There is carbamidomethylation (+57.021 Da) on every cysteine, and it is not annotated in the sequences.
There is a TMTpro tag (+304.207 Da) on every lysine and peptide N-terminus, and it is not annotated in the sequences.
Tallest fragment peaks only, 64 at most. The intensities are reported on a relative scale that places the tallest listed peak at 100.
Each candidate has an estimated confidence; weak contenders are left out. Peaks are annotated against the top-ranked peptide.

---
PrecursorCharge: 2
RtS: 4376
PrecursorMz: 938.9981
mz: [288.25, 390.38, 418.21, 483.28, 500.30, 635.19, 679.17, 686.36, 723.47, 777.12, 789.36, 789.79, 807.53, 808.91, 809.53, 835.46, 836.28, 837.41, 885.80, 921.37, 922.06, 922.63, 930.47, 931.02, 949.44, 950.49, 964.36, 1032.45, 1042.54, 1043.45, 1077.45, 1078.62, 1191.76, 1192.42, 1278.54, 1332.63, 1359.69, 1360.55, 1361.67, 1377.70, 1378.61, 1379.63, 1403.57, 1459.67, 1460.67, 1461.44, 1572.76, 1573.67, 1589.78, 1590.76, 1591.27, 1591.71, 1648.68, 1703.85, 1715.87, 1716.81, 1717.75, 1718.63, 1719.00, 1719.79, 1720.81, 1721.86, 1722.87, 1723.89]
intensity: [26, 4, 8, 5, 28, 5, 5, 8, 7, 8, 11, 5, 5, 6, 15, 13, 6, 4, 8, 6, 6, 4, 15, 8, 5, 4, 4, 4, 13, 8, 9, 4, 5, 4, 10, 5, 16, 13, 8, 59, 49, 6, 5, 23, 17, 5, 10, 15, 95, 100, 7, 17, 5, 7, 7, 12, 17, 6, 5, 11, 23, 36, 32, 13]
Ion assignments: y_2 288.25 | a_1 390.38 | b_1 418.21 | y_4-NH3 483.28 | y_4 500.30 | y_6 686.36 | a_5 807.53 | b_5 835.46 | b_5 iso1 836.28 | a_6 921.37 | b_6 949.44 | y_9 1042.54 | y_9 iso1 1043.45 | b_7 1077.45 | b_7 iso1 1078.62 | b_8 1191.76 | b_9 1278.54 | b_10-H2O 1359.69 | b_10-H2O iso1 1360.55 | b_10 1377.70 | b_10 iso1 1378.61 | y_13 1459.67 | y_13 iso1 1460.67 | b_12-NH3 1572.76 | b_12 1589.78 | b_12 iso1 1590.76
Best match: LGCSLNQNSVPDIR
Confidence: 99%
Modified residues: only the fixed ones
Calculated monoisotopic mass: 1875.9797 Da
Precursor error: +1.0 ppm
Explained intensity: 60%
Bonds covered: 8 of 13
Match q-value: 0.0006
Observed mass: 1875.982 Da
Order taken from the database: G2-L5, P11-D12, I13-R14

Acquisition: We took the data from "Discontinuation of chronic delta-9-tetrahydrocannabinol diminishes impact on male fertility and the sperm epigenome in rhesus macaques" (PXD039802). organism=Macaca mulatta. The sample: run type: fraction series; material: seminal fluid; mixed conditions: pre-THC, moderate THC, heavy THC and post-discontinuation samples plus pooled reference. Peptides were produced with trypsin as the protease. Spectra were acquired on Orbitrap Fusion. Fragment m/z values are accurate only to about 0.5.